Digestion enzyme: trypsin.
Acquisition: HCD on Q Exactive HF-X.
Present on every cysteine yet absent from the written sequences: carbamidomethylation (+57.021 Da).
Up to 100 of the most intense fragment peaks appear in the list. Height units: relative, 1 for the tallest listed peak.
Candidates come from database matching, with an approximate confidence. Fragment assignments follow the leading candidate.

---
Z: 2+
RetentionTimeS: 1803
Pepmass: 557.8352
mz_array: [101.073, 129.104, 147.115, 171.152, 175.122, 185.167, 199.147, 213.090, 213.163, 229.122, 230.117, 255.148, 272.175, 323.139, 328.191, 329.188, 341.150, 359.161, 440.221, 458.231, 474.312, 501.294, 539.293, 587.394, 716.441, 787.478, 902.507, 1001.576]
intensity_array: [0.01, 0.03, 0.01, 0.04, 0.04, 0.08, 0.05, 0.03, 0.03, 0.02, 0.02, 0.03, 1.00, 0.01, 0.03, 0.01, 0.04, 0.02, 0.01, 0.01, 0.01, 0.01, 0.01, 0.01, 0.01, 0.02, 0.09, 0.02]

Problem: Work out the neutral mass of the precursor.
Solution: From (m/z − 1.00728) × 2 we get 1113.656 Da.

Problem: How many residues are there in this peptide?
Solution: A total of 11 residues.

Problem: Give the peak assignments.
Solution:
y_9 902.507
a_2 185.167
b_3 328.191
y_1-18 129.104
b_2 213.163
y_8 787.478
y_10 1001.576
y_1 147.115
y_5 474.312
y_6 587.394
y_10^2+ 501.294
y_7 716.441

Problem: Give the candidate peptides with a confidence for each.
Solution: IVDAEIAAGKK, near certain

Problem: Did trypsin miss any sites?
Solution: Total missed: 1 (after K10).

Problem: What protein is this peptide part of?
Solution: Inositol 2-dehydrogenase/D-chiro-inositol 3-dehydrogenase (iolG, A0A2X0QQ73, Brochothrix thermosphacta), residues 109 to 119.

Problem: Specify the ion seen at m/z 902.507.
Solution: Identity of m/z 902.507: y_9 - the last 9 residues (DAEIAAGKK), charge 1+.